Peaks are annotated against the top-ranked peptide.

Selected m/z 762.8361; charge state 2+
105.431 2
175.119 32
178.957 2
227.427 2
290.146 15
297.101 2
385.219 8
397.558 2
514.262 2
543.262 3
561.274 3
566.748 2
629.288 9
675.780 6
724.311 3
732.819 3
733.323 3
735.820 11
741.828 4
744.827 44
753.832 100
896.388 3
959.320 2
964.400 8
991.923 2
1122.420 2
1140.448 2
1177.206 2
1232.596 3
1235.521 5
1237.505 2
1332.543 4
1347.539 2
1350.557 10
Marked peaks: 175.119: y1+ +R; 290.146: y2+ +D; 561.274: y4+ +RD; 733.323: y6+ +GD; 896.388: y7+ +Y; 1140.448: y9+ +ED; 385.219: b3+ +RLD; 514.262: b4+ +E; 629.288: b5+ +D; 964.400: b8+ +YGD; 1235.521: b10+ +RD; 1350.557: b11+ +D; 675.780: b11++; 543.262: y4-H2O+; 1332.543: b11-H2O+; 753.832: precursor-H2O++
Peptide: RLDEDYGDRDDR
Match confidence: 0.99
Other contenders: none
Molecular formula: C60H93N21O26 | Error: -1.6 ppm | Intensity explained: 70% | Bonds covered: 7 of 11 | Organism: Pristionchus pacificus | Precursor neutral mass: 1523.658 Da

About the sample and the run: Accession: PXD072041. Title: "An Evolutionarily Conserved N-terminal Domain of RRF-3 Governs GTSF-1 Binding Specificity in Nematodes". The study's record names Caenorhabditis briggsae and Pristionchus pacificus. The sample: material: whole animals (gravid adults); genotype: wild type; treatment: IgG control (rabbit IgG); time: adult; extract: immunoprecipitation. The digesting enzyme was trypsin. Note that the data were acquired on Q Exactive Plus with HCD fragmentation.